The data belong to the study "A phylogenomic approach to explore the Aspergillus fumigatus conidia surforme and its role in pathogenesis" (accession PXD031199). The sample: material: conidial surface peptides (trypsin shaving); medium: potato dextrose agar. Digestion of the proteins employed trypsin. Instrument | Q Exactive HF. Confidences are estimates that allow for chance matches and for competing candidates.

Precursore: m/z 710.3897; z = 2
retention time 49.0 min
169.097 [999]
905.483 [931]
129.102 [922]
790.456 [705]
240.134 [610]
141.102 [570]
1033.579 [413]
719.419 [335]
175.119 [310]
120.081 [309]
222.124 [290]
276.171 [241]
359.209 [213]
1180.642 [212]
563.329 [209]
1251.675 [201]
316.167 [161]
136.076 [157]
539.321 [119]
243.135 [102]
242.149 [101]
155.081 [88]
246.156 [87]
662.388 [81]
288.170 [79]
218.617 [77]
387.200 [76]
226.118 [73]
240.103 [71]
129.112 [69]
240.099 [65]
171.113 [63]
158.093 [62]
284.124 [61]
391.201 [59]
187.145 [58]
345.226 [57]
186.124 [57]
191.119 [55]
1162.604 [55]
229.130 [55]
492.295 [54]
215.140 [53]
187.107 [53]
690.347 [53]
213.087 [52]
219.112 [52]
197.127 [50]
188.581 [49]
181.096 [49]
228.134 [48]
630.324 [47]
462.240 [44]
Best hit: APAFKDAGVAFVAR
Est. probability: 99%
Molecular formula: C66H102N18O17
Theoretical neutral mass: 1418.7670 Da
Error: -1.5 ppm
Matched intensity: 74%
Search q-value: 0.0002
Precursor neutral mass: 1418.765 Da
Identified fragments: [(120.081, "imm F"), (129.112, "imm R"), (141.102, "a2+"), (158.093, "y1-NH3+"), (169.097, "b2+"), (171.113, "int. VA"), (175.119, "y1+"), (191.119, "int. AF-CO"), (219.112, "int. AF"), (222.124, "b3-H2O+"), (228.134, "int. AGV"), (229.130, "y2-NH3+"), (240.134, "b3+"), (246.156, "y2+"), (276.171, "int. FK"), (316.167, "int. PAF"), (345.226, "y3+"), (359.209, "a4+"), (387.200, "b4+"), (492.295, "y4+"), (563.329, "y5+"), (630.324, "b6+"), (719.419, "y7+"), (790.456, "y8+"), (905.483, "y9+"), (1033.579, "y10+"), (1180.642, "y11+"), (1251.675, "y12+")]